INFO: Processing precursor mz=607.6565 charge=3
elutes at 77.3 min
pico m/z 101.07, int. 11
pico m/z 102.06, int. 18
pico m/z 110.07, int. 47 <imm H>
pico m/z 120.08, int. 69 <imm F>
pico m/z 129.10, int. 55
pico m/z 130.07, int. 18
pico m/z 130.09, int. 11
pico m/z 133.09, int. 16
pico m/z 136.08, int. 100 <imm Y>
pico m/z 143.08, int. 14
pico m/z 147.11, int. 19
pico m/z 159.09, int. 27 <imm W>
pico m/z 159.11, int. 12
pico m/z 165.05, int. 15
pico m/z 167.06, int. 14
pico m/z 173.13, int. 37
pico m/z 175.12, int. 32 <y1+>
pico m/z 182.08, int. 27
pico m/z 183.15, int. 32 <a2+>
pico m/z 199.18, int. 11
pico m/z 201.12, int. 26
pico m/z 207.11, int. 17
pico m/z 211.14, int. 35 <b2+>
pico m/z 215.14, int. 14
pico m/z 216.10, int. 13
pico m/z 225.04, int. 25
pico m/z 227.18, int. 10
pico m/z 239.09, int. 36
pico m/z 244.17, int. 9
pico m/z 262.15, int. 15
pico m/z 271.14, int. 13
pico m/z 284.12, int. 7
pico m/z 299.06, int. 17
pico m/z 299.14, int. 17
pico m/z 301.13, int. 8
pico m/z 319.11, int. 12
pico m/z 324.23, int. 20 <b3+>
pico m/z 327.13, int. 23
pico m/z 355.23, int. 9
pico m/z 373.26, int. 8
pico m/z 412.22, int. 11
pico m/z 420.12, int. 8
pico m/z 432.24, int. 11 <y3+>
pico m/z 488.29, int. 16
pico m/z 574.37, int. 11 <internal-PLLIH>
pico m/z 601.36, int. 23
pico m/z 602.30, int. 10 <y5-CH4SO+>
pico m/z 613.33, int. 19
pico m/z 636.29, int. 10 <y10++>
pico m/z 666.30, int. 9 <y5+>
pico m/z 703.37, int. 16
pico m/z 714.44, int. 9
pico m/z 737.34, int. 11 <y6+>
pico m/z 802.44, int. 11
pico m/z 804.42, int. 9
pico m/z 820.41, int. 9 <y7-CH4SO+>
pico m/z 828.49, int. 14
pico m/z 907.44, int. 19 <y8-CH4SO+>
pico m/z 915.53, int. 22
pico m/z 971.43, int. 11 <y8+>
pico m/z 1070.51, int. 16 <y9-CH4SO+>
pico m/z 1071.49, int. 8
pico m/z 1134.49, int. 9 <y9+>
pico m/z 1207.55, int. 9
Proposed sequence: IPLLIHYSFASM(ox)WAR - almost certain
Calculated monoisotopic mass: 1819.9443 Da
Error: +1.8 ppm
Backbone bonds with an ion: 9 of 14
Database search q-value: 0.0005

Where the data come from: The analysed material came from Drosophila melanogaster. The peptides result from digestion with trypsin. Run on Q Exactive, fragmented with HCD.